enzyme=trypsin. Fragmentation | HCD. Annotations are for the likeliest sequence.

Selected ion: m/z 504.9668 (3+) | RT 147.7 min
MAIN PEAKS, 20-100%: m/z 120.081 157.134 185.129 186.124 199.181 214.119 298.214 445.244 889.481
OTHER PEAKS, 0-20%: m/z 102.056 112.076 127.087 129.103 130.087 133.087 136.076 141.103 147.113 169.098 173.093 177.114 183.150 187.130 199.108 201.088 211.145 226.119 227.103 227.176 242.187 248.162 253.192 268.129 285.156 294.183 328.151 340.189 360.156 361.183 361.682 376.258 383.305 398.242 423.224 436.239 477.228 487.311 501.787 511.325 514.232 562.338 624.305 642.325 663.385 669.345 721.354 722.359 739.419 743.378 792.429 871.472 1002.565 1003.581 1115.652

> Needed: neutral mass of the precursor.
1511.879 Da, where the mass equals 3 times (m/z − 1.00728).

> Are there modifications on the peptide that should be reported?
No.

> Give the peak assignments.
147.113 is y1 +K | 248.162 is y2 +T | 376.258 is y3 +K | 562.338 is y4 +W | 663.385 is y5 +T | 792.429 is y6 +E | 889.481 is y7 +P | 445.244 is y7++ | 1002.565 is y8 +I | 501.787 is y8++ | 1115.652 is y9 +L | 214.119 is b2 +NV | 285.156 is b3 +A | 398.242 is b4 +I | 511.325 is b5 +L | 129.103 is y1-H2O | 130.087 is y1-NH3 | 871.472 is y7-H2O | 436.239 is y7-H2O++ | 268.129 is b3-NH3 | 186.124 is a2 | 157.134 is int(AI-CO) | 183.150 is int(IP-CO) | 185.129 is int(AI) | 199.108 is int(PE-CO) | 199.181 is int(IL-CO) | 211.145 is int(IP) | 227.103 is int(PE) | 227.176 is int(IL) | 298.214 is int(AIL) | 328.151 is int(PET) | 340.189 is int(IPE) | 514.232 is int(PETW) | 642.325 is int(PETWK) | 743.378 is int(PETWKT) | 102.056 is imm. E

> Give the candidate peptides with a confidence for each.
NVAILIPETWKTK
Confidence in the match: 99%
Other possibilities: none

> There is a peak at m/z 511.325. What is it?
m/z: 511.325 | Ion: b5 | Description: the first 5 residues (NVAIL), charge 1+

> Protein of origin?
Calcium-activated chloride channel regulator 1 (CLCA1, A8K7I4), residues 76 to 88.

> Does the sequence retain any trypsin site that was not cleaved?
The enzyme failed to cut after K11, giving a count of 1.